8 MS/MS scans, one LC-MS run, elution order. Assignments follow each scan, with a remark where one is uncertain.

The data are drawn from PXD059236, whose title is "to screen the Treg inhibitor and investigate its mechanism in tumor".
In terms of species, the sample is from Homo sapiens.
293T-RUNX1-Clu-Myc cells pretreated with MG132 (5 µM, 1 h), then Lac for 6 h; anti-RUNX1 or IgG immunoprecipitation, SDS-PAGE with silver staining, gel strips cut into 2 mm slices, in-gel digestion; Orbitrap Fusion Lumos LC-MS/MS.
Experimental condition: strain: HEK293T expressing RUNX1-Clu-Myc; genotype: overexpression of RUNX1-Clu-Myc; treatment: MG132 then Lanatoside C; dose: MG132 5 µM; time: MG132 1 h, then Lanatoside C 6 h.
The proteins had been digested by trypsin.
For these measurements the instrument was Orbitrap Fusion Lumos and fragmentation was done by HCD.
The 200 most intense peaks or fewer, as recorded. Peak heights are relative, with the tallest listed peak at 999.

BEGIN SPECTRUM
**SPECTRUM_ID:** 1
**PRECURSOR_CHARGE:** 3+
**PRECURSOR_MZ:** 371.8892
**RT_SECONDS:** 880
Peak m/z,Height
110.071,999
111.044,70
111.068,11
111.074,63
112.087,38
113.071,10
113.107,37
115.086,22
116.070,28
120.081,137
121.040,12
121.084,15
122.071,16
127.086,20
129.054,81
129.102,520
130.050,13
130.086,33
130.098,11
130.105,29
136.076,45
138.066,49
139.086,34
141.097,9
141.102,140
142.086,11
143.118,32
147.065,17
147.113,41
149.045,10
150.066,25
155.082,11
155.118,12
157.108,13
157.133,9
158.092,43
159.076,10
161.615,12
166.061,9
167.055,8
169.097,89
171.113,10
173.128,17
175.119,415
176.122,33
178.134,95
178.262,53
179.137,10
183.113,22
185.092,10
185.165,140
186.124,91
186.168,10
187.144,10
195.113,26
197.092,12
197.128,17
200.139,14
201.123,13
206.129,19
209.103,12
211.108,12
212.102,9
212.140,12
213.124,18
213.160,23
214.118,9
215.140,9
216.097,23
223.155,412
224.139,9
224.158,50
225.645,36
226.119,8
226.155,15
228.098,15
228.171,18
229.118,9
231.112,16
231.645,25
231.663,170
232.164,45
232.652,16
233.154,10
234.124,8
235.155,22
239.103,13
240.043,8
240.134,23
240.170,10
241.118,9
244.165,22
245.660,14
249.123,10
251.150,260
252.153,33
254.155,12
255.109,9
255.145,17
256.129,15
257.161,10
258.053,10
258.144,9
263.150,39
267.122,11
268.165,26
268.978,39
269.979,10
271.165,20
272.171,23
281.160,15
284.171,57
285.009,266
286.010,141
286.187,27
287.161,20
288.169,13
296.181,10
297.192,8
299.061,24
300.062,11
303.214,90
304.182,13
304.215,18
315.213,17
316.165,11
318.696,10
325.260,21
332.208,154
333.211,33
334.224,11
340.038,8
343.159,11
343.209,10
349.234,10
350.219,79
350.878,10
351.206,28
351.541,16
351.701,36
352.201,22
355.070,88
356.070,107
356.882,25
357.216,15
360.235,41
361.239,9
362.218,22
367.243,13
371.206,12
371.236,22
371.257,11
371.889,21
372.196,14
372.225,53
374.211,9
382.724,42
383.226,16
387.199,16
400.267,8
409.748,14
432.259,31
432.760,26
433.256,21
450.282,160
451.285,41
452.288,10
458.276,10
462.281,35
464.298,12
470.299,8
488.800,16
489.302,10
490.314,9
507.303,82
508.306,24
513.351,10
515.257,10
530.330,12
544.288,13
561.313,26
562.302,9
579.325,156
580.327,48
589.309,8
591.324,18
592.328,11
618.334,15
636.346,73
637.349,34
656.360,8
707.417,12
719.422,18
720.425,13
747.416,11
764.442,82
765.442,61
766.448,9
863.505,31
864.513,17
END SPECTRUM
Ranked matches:
* HIVK(+57.02)EFKR (favoured, 70%)
Precursor neutral mass: 1112.646 Da
Ion assignments:
110.071,immonium H
111.074,immonium H M+1
112.087,immonium R-NH3
120.081,immonium F
121.084,immonium F M+1
157.108,y1-H2O
158.092,y1-NH3
175.119,y1
176.122,y1 M+1
185.165,int. IV-CO
186.168,int. IV-CO M+1
213.160,int. IV
223.155,a2
224.158,a2 M+1
225.645,y3^2+
251.150,b2
252.153,b2 M+1
281.160,y4-H2O^2+
286.187,y2-NH3
303.214,y2
304.215,y2 M+1
332.208,b3-H2O
333.211,b3-H2O M+1
350.219,b3
371.889,parent^3+
374.211,y5-NH3^2+
382.724,y5^2+
383.226,y5^2+ M+1
432.259,y6^2+
432.760,y6^2+ M+1
433.256,y3-NH3
450.282,y3
451.285,y3 M+1
452.288,y3 M+2
488.800,y7^2+
489.302,y7^2+ M+1
561.313,y4-H2O
562.302,y4-NH3
579.325,y4
580.327,y4 M+1
747.416,y5-NH3
764.442,y5
765.442,y5 M+1
766.448,y5 M+2
863.505,y6
864.513,y6 M+1

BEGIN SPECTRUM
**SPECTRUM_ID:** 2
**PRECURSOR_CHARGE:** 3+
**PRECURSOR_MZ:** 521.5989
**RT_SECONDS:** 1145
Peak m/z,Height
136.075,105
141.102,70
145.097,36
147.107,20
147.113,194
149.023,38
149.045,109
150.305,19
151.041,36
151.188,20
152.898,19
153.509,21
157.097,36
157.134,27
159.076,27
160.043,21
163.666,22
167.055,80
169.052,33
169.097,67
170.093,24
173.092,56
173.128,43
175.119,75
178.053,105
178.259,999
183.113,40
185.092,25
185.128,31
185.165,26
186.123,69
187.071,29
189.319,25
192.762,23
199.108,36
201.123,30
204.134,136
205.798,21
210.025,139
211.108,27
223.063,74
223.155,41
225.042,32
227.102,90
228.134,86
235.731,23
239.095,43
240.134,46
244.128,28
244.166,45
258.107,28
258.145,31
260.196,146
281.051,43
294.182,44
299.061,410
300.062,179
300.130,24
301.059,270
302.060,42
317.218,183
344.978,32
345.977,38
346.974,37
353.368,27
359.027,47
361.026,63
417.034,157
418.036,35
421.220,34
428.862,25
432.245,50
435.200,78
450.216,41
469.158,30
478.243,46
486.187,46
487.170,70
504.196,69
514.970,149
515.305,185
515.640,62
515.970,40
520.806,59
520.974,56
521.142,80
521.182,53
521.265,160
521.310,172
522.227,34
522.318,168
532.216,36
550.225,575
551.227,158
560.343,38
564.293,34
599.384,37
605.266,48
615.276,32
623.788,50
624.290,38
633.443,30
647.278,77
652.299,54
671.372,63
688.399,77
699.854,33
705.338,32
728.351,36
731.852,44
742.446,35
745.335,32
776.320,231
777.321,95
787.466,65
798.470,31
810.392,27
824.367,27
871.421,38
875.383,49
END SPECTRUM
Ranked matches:
* RYDDPEVQKDIK(+57.02) (favoured, 70%)
Precursor neutral mass: 1561.775 Da
Ion assignments:
136.075,immonium Y
186.123,y1-H2O
204.134,y1
317.218,y2
432.245,y3
435.200,b3
522.227,a4
532.216,b4-H2O
550.225,b4
551.227,b4 M+1
560.343,y4
615.276,b10-NH3^2+
623.788,b10^2+
624.290,b10^2+ M+1
647.278,b5
671.372,y5-NH3
688.399,y5
776.320,b6
777.321,b6 M+1
787.466,y6
875.383,b7

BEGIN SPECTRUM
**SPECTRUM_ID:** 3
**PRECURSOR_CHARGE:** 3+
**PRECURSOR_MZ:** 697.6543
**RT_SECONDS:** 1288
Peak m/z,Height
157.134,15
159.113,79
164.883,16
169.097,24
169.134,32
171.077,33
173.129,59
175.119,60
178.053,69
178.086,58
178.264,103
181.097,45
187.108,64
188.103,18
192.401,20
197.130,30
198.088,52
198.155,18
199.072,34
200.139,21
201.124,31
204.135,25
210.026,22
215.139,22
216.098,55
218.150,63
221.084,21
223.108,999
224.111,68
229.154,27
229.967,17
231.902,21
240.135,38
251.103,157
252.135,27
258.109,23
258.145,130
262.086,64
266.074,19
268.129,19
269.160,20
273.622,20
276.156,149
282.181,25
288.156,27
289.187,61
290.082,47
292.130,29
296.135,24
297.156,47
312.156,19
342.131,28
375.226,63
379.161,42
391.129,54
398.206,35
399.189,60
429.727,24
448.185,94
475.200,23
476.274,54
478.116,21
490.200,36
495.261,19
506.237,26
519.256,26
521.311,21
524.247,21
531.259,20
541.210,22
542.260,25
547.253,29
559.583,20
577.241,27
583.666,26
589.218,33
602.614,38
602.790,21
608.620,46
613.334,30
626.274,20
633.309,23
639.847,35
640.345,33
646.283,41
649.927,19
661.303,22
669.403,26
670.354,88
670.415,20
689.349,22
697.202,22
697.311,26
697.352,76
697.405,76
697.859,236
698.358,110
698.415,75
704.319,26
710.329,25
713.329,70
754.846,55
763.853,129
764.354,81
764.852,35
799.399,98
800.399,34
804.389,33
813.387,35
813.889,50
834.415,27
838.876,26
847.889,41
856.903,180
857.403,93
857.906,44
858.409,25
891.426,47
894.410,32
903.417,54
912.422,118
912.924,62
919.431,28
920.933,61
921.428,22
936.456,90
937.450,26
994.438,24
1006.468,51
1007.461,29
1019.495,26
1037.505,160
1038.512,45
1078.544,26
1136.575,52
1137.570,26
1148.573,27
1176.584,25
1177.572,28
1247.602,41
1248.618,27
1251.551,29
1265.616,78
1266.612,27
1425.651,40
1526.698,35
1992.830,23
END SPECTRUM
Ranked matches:
* SYQSVTC(+57.02)Q(+0.98)VTHEGHTVEK (secure, 99%)
Precursor mass error: +1.7 ppm | Matched intensity: 60% | Bonds covered: 15 of 17 | Precursor neutral mass: 2089.941 Da
Ion assignments:
159.113,int. SV-CO
169.097,int. SV-H2O
173.129,int. VT-CO
187.108,int. SV
188.103,int. QS-CO
198.088,int. QS-H2O
201.124,int. VT
216.098,int. QS
223.108,a2
224.111,a2 M+1
251.103,b2
258.145,y2-H2O
262.086,int. TC(+57.02)
276.156,y2
288.156,int. SVT
290.082,int. C(+57.02)Q(+0.98)
292.130,int. YQ
296.135,int. GHT
375.226,y3
379.161,b3
391.129,int. TC(+57.02)Q(+0.98)
448.185,b4-H2O
476.274,y4
490.200,int. VTC(+57.02)Q(+0.98)
519.256,y9^2+
547.253,b5-H2O
613.334,y5
633.309,y11^2+
670.354,y6
704.319,y12-H2O^2+
713.329,y12^2+
754.846,y13-H2O^2+
763.853,y13^2+
764.354,y13^2+ M+1
764.852,y13^2+ M+2
799.399,y7
800.399,y7 M+1
804.389,y14-H2O^2+
813.387,y14^2+
813.889,y14^2+ M+1
856.903,y15^2+
857.403,y15^2+ M+1
857.906,y15^2+ M+2
858.409,y15^2+ M+3
912.422,y16-NH3^2+
912.924,y16-NH3^2+ M+1
919.431,y8-NH3
920.933,y16^2+
921.428,y16^2+ M+1
936.456,y8
1019.495,y9-H2O
1037.505,y9
1038.512,y9 M+1
1136.575,y10
1137.570,y10 M+1
1247.602,y11-H2O
1265.616,y11
1266.612,y11 M+1
1425.651,y12
1526.698,y13

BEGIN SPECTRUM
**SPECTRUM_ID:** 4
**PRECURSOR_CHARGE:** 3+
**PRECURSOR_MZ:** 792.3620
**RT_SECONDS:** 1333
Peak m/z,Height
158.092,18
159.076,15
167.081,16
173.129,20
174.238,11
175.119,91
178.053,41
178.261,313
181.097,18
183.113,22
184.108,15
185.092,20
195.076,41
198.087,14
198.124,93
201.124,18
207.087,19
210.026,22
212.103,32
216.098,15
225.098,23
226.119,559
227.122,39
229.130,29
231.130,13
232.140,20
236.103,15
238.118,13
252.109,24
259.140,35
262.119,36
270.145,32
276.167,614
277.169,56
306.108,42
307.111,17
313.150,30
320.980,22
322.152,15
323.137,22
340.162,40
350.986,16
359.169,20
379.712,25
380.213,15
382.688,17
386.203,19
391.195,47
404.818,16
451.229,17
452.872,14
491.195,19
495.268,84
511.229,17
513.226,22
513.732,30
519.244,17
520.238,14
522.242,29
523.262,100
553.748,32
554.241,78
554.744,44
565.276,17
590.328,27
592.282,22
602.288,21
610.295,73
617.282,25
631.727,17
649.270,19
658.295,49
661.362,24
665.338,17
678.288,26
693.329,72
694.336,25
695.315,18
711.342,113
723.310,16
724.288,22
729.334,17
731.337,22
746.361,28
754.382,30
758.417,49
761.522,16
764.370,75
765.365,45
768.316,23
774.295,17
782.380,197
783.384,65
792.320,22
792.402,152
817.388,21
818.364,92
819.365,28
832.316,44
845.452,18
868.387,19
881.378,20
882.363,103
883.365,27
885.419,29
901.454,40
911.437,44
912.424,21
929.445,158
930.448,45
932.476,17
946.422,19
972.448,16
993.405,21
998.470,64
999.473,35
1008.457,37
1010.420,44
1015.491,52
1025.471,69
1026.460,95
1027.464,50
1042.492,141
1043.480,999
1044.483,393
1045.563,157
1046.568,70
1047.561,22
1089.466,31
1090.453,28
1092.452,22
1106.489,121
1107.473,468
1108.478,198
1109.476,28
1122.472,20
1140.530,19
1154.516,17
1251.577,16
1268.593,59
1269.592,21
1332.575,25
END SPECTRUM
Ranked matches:
* ASLNHSTAFNPQPQSQ(+0.98)M(+15.99)QDTR (favoured, 65%)
* ASLNHSTAFNPQPQ(+0.98)SQM(+15.99)QDTR (outside chance, 20%)
* ASLNHSTAFNPQPQSQM(+15.99)Q(+0.98)DTR (outside chance, 15%)
The site of the modification is ambiguous.
Source protein: Runt-related transcription factor 1 (RUNX1, Q01196) | Protein positions: 224-244 | Precursor neutral mass: 2374.064 Da
Ion assignments (first sequence):
158.092,y1-NH3
159.076,b2
173.129,int. SL-CO
175.119,y1
183.113,int. SL-H2O
184.108,int. NP-CO
198.087,int. QS-H2O
198.124,int. PQ-CO
201.124,int. SL
207.087,int. HS-H2O
212.103,int. NP
216.098,int. QS
225.098,int. HS
226.119,int. PQ
227.122,int. PQ M+1
252.109,int. NH
259.140,y2-NH3
262.119,int. FN
276.167,y2
277.169,y2 M+1
313.150,int. PQS
340.162,int. NPQ
359.169,int. FNP
382.688,b8-H2O^2+
386.203,b4
391.195,y3
451.229,int. PQPQ
495.268,a5
513.732,b10-NH3^2+
522.242,y9-CH4SO^2+
523.262,b5
554.241,y9^2+
554.744,y9^2+ M+1
592.282,b6-H2O
602.288,y5-CH4SO
610.295,b6
693.329,b7-H2O
694.336,b7-H2O M+1
711.342,b7
754.382,a8
764.370,b8-H2O
782.380,b8
783.384,b8 M+1
818.364,y7-CH4SO
819.365,y7-CH4SO M+1
882.363,y7
883.365,y7 M+1
901.454,a9
911.437,b9-H2O
912.424,b9-NH3
929.445,b9
930.448,b9 M+1
946.422,y8-CH4SO
1010.420,y8
1015.491,a10
1025.471,b10-H2O
1026.460,b10-NH3
1027.464,b10-NH3 M+1
1043.480,b10
1044.483,b10 M+1
1089.466,y9-H2O
1090.453,y9-NH3
1107.473,y9
1108.478,y9 M+1
1109.476,y9 M+2
1251.577,b12-NH3
1268.593,b12
1269.592,b12 M+1
1332.575,y11

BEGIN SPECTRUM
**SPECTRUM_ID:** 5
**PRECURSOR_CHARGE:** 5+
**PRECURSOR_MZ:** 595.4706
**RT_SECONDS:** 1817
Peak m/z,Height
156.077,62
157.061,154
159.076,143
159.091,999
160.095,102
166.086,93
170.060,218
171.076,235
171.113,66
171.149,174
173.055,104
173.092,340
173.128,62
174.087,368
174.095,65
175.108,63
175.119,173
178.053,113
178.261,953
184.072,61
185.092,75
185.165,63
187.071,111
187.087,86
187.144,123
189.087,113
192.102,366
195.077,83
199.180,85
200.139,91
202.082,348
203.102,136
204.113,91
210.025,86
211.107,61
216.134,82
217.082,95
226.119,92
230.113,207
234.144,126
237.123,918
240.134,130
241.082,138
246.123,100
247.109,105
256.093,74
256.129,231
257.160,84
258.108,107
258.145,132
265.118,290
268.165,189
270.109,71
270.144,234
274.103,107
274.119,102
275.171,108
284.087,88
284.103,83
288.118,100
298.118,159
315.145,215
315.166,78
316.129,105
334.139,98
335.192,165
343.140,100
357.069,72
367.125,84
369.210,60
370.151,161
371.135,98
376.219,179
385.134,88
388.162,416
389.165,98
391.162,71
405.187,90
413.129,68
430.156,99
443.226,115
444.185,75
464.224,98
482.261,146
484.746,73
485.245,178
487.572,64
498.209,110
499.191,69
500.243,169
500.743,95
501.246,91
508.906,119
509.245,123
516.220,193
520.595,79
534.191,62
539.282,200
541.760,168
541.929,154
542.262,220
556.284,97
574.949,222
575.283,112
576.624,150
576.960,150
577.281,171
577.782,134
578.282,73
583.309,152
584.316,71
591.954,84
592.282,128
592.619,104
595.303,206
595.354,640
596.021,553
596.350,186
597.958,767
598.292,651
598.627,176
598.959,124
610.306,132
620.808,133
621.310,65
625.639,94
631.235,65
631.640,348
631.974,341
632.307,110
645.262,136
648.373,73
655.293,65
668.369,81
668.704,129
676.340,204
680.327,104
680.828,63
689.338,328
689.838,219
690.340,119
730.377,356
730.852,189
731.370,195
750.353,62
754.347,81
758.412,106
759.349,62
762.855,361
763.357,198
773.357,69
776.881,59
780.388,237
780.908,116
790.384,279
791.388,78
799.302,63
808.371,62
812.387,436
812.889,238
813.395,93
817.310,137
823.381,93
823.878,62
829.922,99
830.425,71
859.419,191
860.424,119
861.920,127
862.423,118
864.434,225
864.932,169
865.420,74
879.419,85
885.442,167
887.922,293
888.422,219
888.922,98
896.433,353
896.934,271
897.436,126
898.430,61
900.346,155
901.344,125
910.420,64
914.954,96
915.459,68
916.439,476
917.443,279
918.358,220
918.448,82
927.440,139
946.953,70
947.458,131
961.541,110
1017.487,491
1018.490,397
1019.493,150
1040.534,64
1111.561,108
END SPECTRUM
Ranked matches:
* EWQRGDVFTC(+57.02)SVMHEALHNHYTQK (probable, 90%)
Precursor mass error: -9.4 ppm | Matched intensity: 14% | Bonds covered: 12 of 23 | Precursor neutral mass: 2972.317 Da
Ion assignments:
159.091,immonium W
160.095,immonium W M+1
226.119,y5^3+
257.160,y2-H2O
258.145,y2-NH3
270.144,y4^2+
275.171,y2
298.118,b2-H2O
316.129,b2
376.219,y3
444.185,b3
464.224,y7^2+
539.282,y4
556.284,y9^2+
620.808,y10^2+
621.310,y10^2+ M+1
676.340,y5
680.327,y11-H2O^2+
680.828,y11-H2O^2+ M+1
689.338,y11^2+
689.838,y11^2+ M+1
690.340,y11^2+ M+2
773.357,y6-NH3
790.384,y6
791.388,y6 M+1
910.420,y7-NH3
927.440,y7
1040.534,y8
1111.561,y9

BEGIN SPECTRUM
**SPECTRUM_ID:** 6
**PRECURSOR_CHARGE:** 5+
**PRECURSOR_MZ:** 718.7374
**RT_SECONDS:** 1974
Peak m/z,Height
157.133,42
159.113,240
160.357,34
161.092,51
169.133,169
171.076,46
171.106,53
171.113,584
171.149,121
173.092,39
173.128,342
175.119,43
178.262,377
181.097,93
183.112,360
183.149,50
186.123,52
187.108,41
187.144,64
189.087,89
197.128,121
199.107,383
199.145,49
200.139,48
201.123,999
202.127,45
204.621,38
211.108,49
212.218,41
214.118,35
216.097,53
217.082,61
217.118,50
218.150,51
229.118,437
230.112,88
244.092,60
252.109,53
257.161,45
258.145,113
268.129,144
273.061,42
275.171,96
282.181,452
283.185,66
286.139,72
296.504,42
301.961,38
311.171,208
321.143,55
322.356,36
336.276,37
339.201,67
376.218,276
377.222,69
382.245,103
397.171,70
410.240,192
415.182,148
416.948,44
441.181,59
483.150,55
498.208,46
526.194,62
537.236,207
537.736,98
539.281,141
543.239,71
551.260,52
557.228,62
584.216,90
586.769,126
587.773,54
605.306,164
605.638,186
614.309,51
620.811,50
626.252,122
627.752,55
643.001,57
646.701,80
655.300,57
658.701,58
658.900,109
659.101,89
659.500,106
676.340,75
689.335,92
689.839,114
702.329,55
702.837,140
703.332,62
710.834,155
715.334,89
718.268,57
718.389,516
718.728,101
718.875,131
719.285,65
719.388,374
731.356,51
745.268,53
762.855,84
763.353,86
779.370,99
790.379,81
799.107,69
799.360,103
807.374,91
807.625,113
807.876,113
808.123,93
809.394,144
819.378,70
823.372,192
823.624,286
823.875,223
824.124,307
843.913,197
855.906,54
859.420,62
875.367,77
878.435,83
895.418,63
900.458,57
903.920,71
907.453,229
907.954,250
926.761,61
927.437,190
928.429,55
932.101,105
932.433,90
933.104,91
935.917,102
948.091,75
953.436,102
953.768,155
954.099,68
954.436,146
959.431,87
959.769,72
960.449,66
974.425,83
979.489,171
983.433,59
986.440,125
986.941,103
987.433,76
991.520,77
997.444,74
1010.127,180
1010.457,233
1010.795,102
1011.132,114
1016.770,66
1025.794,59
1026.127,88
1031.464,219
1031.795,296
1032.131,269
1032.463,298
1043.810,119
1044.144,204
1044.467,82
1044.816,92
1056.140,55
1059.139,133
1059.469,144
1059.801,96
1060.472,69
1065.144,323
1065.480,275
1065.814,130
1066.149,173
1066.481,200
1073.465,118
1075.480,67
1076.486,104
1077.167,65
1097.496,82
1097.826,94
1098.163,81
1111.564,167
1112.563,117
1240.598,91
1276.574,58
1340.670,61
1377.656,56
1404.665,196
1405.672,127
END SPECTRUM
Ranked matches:
* LSVPTSEW(+31.99)QRGDVFTC(+57.02)SVMHEALHNHYTQK (outside chance, 20%)
* LSVPTSEWQRGDVFTC(+57.02)SVM(+31.99)HEALHNHYTQK (outside chance, 15%)
The site of the modification is ambiguous.
Precursor neutral mass: 3588.651 Da
Ion assignments (first sequence):
173.128,a2
183.112,b2-H2O
201.123,b2
202.127,b2 M+1
257.161,y2-H2O
258.145,y2-NH3
268.129,int. PTS-H2O
275.171,y2
282.181,b3-H2O
283.185,b3-H2O M+1
286.139,int. PTS
376.218,y3
377.222,y3 M+1
415.182,int. PTSE
539.281,y4
620.811,y10^2+
658.900,y27^5+
659.101,y27^5+ M+1
676.340,y5
689.335,y11^2+
689.839,y11^2+ M+1
715.334,parent-NH3^5+
790.379,y6
859.420,b15-H2O^2+
927.437,y7
959.431,y23^3+
959.769,y23^3+ M+1
983.433,b17-NH3^2+
1031.464,y25^3+
1031.795,y25^3+ M+1
1032.131,y25^3+ M+2
1032.463,y25^3+ M+3
1065.144,y26^3+
1065.480,y26^3+ M+1
1065.814,y26^3+ M+2
1066.149,y26^3+ M+3
1097.496,y27^3+
1097.826,y27^3+ M+1
1098.163,y27^3+ M+2
1111.564,y9
1112.563,y9 M+1
1240.598,y10
1377.656,y11

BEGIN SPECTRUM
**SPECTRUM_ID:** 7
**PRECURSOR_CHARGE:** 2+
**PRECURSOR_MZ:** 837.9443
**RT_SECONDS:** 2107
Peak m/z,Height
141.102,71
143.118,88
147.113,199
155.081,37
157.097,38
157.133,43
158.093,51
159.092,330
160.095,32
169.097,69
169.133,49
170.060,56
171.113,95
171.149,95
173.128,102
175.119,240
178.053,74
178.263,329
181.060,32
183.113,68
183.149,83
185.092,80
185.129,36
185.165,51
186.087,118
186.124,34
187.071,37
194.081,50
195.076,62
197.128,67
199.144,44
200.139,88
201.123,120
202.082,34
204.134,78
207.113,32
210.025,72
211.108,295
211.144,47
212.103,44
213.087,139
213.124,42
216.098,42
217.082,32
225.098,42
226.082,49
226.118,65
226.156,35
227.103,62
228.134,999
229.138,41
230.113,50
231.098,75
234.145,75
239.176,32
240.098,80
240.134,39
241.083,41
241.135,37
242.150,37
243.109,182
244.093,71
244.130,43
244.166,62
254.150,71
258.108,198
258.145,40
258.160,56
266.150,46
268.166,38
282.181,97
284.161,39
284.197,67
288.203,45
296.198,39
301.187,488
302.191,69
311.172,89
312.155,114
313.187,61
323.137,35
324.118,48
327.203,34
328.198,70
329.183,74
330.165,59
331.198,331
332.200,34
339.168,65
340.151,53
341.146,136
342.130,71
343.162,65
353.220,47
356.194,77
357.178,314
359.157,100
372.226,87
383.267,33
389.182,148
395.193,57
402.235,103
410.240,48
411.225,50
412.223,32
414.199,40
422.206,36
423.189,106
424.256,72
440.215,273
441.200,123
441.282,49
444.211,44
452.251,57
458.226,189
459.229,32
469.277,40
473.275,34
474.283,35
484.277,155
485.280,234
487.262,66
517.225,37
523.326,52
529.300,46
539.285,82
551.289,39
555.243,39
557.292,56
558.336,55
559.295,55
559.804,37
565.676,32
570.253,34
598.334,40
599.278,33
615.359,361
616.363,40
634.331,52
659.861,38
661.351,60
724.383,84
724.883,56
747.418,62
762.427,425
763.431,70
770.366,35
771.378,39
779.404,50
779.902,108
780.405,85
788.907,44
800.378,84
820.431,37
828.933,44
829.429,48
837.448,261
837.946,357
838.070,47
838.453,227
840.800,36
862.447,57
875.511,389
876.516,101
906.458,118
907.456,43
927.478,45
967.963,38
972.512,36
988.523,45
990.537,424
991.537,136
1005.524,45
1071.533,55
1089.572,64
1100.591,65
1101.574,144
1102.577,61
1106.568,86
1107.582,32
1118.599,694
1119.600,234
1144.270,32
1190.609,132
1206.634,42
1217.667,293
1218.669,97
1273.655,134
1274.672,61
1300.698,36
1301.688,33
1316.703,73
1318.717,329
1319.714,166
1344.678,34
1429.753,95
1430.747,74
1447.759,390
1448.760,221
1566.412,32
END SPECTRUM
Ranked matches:
* VQQ(+0.98)TVQDLFGRAPSK (secure, 99%)
Precursor mass error: +0.2 ppm | Matched intensity: 59% | Bonds covered: 13 of 14 | Source protein: Stress-70 protein, mitochondrial (HSPA9, P38646) | Protein positions: 395-409 | Precursor neutral mass: 1673.874 Da
Ion assignments:
141.102,int. AP-CO
147.113,y1
157.097,int. PS-CO
169.097,int. AP
173.128,int. TV-CO
183.113,int. TV-H2O
185.092,int. PS
200.139,a2
201.123,int. TV
211.108,b2-NH3
213.087,int. Q(+0.98)T-H2O
216.098,int. QD-CO
228.134,b2
229.138,b2 M+1
230.113,int. QQ(+0.98)-CO
231.098,int. Q(+0.98)T
234.145,y2
244.093,int. QD
258.108,int. QQ(+0.98)
312.155,int. Q(+0.98)TV-H2O
313.187,y3-H2O
329.183,a3
330.165,int. Q(+0.98)TV
331.198,y3
332.200,y3 M+1
339.168,b3-H2O
340.151,b3-NH3
341.146,int. QQ(+0.98)T-H2O
343.162,int. VQD
357.178,b3
359.157,int. QQ(+0.98)T
402.235,y4
440.215,b4-H2O
441.200,b4-NH3
444.211,int. TVQD
458.226,b4
459.229,b4 M+1
474.283,int. LFGR
487.262,y9-NH3^2+
529.300,a5
539.285,b5-H2O
551.289,y10-NH3^2+
557.292,b5
558.336,y5
559.804,y10^2+
598.334,y6-NH3
615.359,y6
616.363,y6 M+1
659.861,y12^2+
724.383,y13^2+
724.883,y13^2+ M+1
762.427,y7
763.431,y7 M+1
779.404,y14-H2O^2+
779.902,y14-NH3^2+
780.405,y14-NH3^2+ M+1
800.378,b7
828.933,parent-H2O^2+
829.429,parent-H2O^2+ M+1
837.946,parent^2+
838.453,parent^2+ M+1
875.511,y8
876.516,y8 M+1
990.537,y9
991.537,y9 M+1
1100.591,y10-H2O
1101.574,y10-NH3
1102.577,y10-NH3 M+1
1118.599,y10
1119.600,y10 M+1
1217.667,y11
1218.669,y11 M+1
1273.655,b11
1300.698,y12-H2O
1318.717,y12
1319.714,y12 M+1
1429.753,y13-H2O
1430.747,y13-H2O M+1
1447.759,y13
1448.760,y13 M+1

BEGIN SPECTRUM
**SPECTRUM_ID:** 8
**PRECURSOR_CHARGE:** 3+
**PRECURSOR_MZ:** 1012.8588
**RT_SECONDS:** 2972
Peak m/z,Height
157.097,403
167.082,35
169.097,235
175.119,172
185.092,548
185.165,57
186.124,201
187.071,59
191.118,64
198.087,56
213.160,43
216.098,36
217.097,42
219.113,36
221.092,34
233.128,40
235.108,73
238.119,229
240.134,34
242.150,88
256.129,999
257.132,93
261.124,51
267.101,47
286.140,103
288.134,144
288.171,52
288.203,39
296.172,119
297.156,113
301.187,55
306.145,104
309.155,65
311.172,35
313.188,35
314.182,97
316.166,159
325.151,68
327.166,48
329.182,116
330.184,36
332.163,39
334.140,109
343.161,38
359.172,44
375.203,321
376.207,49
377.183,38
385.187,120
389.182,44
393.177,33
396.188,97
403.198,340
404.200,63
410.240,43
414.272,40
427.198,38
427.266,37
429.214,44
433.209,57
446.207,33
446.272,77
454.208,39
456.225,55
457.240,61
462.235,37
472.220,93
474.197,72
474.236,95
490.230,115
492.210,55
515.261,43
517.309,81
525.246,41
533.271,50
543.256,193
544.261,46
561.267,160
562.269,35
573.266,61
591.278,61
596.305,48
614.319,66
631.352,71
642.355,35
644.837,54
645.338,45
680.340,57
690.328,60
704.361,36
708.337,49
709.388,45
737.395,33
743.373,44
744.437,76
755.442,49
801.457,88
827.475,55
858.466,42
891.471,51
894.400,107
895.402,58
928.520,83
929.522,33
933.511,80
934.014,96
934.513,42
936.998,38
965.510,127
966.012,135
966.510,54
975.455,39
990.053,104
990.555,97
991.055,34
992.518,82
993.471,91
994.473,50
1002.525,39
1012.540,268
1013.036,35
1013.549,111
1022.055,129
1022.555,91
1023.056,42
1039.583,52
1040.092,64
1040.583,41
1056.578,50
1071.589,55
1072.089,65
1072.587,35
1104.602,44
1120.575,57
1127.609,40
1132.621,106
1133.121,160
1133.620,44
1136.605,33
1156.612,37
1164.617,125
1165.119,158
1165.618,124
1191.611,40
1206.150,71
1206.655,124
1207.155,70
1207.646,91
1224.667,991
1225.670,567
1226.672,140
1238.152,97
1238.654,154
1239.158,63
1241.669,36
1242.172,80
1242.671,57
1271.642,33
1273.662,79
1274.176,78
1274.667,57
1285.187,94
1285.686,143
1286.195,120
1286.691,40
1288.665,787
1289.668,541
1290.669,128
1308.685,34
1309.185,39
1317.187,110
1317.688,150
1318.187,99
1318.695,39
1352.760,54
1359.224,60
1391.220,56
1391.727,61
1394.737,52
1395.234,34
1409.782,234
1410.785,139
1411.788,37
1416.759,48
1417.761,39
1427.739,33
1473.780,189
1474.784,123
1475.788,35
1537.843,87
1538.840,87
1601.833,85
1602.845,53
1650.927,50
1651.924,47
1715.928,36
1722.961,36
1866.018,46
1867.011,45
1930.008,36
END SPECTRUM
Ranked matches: unknown
Precursor neutral mass: 3035.555 Da